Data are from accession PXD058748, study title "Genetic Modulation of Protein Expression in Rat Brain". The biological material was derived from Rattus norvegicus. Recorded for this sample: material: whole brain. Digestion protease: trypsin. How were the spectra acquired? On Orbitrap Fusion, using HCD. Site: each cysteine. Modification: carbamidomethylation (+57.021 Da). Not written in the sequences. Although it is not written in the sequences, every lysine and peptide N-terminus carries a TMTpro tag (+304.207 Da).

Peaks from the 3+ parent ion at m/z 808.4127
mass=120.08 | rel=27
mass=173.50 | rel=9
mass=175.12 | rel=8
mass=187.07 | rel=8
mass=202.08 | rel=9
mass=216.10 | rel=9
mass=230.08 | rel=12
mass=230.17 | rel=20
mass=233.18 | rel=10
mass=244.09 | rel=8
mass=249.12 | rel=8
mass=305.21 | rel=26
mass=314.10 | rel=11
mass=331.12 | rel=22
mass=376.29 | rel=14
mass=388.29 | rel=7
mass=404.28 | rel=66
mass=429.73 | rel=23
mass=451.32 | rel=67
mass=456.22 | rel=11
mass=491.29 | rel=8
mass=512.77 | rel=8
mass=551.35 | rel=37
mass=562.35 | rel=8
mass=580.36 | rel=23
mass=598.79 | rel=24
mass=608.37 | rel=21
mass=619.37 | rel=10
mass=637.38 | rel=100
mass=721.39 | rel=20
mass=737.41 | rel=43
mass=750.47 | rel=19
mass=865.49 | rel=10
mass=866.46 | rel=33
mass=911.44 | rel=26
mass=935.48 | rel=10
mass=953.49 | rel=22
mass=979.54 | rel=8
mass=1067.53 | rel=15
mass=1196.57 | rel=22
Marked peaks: 120.08 -> F immonium, 187.07 -> GE internal, 202.08 -> SN internal, 216.10 -> TN internal, 230.08 -> ND internal, 244.09 -> NE internal, 249.12 -> FT internal, 305.21 -> intact tag, 331.12 -> ESN internal, 376.29 -> a1, 404.28 -> b1, 451.32 -> y1, 551.35 -> b2, 562.35 -> y2-18, 580.36 -> y2, 608.37 -> b3, 619.37 -> y3-18, 637.38 -> y3, 737.41 -> b4, 750.47 -> y4, 865.49 -> y5, 866.46 -> b5, 935.48 -> b6-18, 953.49 -> b6, 979.54 -> y6, 1067.53 -> b7, 1196.57 -> b8
Interpretation: VFGEESNEFTNDLGEK
How sure: confident
Other candidates: none in contention
Mods: only the fixed ones | Formula: C94[13C]14H165N21[15N]4O37 | Theoretical neutral mass: 2422.2149 Da | Mass error: +0.6 ppm | Cleavages seen: 14 of 15 | Source protein: inositol-1,4-bisphosphate 1-phosphatase (Inpp1, A0ABK0LV86) | Protein positions: 123-138 | Taxon: Rattus norvegicus | Stretches of unproven order: F9-T10